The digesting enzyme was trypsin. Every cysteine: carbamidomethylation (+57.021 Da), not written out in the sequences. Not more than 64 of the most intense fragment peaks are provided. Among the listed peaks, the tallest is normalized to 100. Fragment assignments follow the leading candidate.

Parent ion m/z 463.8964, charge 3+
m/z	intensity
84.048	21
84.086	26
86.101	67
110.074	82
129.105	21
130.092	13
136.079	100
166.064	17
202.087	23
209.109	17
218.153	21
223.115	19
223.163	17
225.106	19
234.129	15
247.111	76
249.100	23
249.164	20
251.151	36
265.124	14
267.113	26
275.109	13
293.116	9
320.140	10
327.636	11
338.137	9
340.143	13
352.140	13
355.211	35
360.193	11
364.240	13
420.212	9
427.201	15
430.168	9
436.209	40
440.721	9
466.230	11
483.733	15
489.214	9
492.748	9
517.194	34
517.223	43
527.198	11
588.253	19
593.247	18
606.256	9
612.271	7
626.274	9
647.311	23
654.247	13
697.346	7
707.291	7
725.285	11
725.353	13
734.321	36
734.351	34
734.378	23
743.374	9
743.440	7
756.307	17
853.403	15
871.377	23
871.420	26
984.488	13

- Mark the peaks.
  y2 +AK 218.153; y3 +H 355.211; y5 +YE 647.311; y6 +S 734.351; y7 +H 871.420; y7^2 436.209; y8 +I 984.488; y8^2 492.748; b2 +EY 293.116; b6 743.374; y7-H2O 853.403; y7-H2O^2 427.201; b2-H2O 275.109; b6-H2O 725.353; a2 265.124; immonium H 110.074; immonium Y 136.079

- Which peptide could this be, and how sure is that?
  EYIIHSYEHAK
Confidence in the match: high, 99%
Alternative assignments: -